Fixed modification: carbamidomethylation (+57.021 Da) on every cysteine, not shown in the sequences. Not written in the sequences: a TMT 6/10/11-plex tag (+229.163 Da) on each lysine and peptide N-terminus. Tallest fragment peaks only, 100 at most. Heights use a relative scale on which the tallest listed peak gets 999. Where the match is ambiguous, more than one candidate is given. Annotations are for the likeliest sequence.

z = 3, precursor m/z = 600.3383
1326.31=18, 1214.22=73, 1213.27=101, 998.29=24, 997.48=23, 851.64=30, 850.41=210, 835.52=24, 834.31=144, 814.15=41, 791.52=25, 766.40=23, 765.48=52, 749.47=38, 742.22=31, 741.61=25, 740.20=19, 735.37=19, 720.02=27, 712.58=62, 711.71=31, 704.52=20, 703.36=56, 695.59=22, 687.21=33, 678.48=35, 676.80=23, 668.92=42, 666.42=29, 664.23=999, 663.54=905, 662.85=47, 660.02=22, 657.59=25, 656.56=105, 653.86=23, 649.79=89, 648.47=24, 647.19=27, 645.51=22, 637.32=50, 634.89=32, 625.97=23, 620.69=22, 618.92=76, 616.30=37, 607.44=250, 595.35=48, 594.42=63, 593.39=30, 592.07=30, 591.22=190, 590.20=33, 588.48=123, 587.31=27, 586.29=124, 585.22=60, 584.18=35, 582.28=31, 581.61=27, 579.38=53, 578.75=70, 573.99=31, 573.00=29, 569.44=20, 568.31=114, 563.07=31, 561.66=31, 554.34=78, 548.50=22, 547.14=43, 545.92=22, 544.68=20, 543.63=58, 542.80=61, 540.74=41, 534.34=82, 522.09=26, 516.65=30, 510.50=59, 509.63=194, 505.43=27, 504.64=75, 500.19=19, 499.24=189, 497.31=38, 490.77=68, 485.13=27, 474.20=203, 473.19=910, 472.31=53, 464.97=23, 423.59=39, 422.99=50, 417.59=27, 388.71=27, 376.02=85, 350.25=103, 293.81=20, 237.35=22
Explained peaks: 376.02 (y1 +K), 473.19 (y2 +P), 586.29 (y3 +I), 687.21 (b4), 834.31 (b5 +F), 997.48 (b6 +Y), 499.24 (b6(2+)), 607.44 (b8(2+) +SE), 568.31 (y3-H2O), 663.54 (b9(2+) or y9(2+)), 474.20 (y2+i), 569.44 (y3-H2O+i), 587.31 (y3+i)
Leading candidate: ENTLFYSEIPK
Confidence: near certain
Mods: only the fixed ones | Formula: C78[13C]8H133N15[15N]2O24 | Theoretical neutral mass: 1797.9918 Da | Precursor error: +0.7 ppm | Bonds covered: 6 of 10 | Observed mass: 1797.993 Da

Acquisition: Organisms in this study: Homo sapiens and Mus musculus. Conditions of this sample: material: hippocampus; tmt channels: Ubqln2 knockout and wild type littermates mixed; method: TMT10-plex SPS-MS3, Orbitrap Fusion; fraction: 7. The proteins were cleaved with trypsin. Precursor fragmentation: CID. The fragment scans are low resolution (about ±0.5 m/z).